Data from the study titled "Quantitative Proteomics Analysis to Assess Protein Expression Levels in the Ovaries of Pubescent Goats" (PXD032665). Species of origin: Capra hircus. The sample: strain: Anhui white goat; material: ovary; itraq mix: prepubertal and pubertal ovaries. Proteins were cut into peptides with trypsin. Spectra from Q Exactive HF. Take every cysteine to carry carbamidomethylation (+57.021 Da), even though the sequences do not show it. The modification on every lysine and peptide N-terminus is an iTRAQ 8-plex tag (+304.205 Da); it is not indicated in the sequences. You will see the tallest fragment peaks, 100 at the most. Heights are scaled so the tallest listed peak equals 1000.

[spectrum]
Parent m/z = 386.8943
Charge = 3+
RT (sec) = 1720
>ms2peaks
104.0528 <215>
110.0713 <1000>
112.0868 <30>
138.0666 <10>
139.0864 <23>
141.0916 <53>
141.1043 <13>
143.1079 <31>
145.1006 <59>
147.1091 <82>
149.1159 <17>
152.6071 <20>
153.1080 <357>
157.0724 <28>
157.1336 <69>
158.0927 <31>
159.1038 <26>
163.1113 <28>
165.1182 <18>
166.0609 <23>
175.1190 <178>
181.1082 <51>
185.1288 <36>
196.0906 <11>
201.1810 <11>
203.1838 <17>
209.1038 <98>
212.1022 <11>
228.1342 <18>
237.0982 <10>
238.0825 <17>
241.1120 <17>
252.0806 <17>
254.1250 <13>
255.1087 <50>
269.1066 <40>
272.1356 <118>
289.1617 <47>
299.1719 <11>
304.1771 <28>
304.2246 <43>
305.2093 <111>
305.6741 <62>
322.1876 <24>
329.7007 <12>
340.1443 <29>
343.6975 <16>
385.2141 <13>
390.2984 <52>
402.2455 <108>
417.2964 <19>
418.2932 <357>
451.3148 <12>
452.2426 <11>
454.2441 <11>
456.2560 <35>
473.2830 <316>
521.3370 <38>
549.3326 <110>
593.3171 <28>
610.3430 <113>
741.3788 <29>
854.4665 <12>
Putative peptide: IMHAINR (prob. 99%)
Modifications: only the fixed ones
Theoretical neutral mass: 1157.6646 Da
Error: -3.0 ppm
Matched intensity: 73%
Cleavages seen: 6 of 6
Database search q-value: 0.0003
Measured neutral mass: 1157.661 Da
Stretches of unproven order: none
Peak labels:
104.0528	imm. M
110.0713	imm. H
112.0868	imm. R-17
157.1336	int. AI-28
158.0927	y1-17
175.1190	y1
181.1082	int. HA-28
185.1288	int. AI
209.1038	int. HA
228.1342	int. IN
241.1120	int. MH-28
269.1066	int. MH
272.1356	y2-17
289.1617	y2
299.1719	int. AIN
305.6741	y5^2
322.1876	int. HAI
340.1443	int. MHA
343.6975	b3^2
385.2141	y3-17
390.2984	a1
402.2455	y3
418.2932	b1
456.2560	y4-17
473.2830	y4
521.3370	a2
549.3326	b2
593.3171	y5-17
610.3430	y5
741.3788	y6